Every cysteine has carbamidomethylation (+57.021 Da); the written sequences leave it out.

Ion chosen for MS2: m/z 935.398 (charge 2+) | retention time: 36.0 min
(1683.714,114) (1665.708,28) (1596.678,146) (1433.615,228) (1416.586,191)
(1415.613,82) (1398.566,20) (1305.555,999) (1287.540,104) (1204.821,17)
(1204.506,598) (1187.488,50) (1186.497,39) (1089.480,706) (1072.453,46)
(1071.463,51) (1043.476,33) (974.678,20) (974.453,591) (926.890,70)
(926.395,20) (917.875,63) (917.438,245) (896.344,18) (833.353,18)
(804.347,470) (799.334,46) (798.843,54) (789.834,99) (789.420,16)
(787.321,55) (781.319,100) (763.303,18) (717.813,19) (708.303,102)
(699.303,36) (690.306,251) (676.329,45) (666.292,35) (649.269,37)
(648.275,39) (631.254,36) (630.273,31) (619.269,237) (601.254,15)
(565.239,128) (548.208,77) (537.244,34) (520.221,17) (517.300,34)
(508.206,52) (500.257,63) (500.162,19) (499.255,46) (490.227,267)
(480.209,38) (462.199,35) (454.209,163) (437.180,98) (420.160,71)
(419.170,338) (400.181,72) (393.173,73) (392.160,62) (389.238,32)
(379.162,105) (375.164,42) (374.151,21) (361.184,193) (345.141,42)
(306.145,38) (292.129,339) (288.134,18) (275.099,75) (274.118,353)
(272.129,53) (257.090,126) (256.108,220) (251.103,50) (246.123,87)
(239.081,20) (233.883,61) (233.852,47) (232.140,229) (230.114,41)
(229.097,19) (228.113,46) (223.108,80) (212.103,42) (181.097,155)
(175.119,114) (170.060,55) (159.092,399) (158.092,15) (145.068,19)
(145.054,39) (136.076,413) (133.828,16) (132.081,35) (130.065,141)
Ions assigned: {"y1": 175.119, "y2": 232.140, "y3": 361.184, "y4": 490.227, "y5": 619.269, "y6": 690.306, "y7": 804.347, "y8": 917.438, "y9": 974.453, "y10": 1089.480, "y11": 1204.506, "y12": 1305.555, "y13": 1433.615, "y14": 1596.678, "y14^2+": 798.843, "y15": 1683.714, "b2": 274.118, "b3": 437.180, "b4": 565.239, "b5": 666.292, "b6": 781.319, "b7": 896.344, "y1-NH3": 158.092, "y5-H2O": 601.254, "y7-NH3": 787.321, "y10-H2O": 1071.463, "y10-NH3": 1072.453, "y11-H2O": 1186.497, "y11-NH3": 1187.488, "y12-H2O": 1287.540, "y13-H2O": 1415.613, "y13-NH3": 1416.586, "y13-H2O^2+": 708.303, "y14-H2O^2+": 789.834, "y15-H2O": 1665.708, "y15-H2O^2+": 833.353, "b2-H2O": 256.108, "b3-H2O": 419.170, "b4-NH3": 548.208, "b5-H2O": 648.275, "b5-NH3": 649.269, "b6-H2O": 763.303, "a2": 246.123, "a4": 537.244, "precursor-H2O^2+": 926.395, "precursor-NH3^2+": 926.890, "QT-H2O internal": 212.103, "SY-CO internal": 223.108, "QT internal": 230.114, "SY internal": 251.103, "YQ internal": 292.129, "QTD internal": 345.141, "SYQ internal": 379.162, "N(+0.98)GIN internal": 400.181, "SYQT internal": 480.209, "YQTD internal": 508.206, "immonium Y": 136.076, "immonium W": 159.092}
Possible identities:
- WSYQTDN(+0.98)GINAEEEGR (99%)
Modifications: deamidation on N7
Molecular formula: C78H112N22O32
Calculated monoisotopic mass: 1868.7813 Da
Explained intensity: 83%
Bond coverage: 15 of 15
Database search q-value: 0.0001
Neutral mass: 1868.781 Da
Order taken from the database: none

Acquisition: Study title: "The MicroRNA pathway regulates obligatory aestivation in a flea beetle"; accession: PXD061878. Derived from Psylliodes chrysocephalus. The peptides come from proteins digested with trypsin. Mass spectrometer Q Exactive, fragmentation HCD.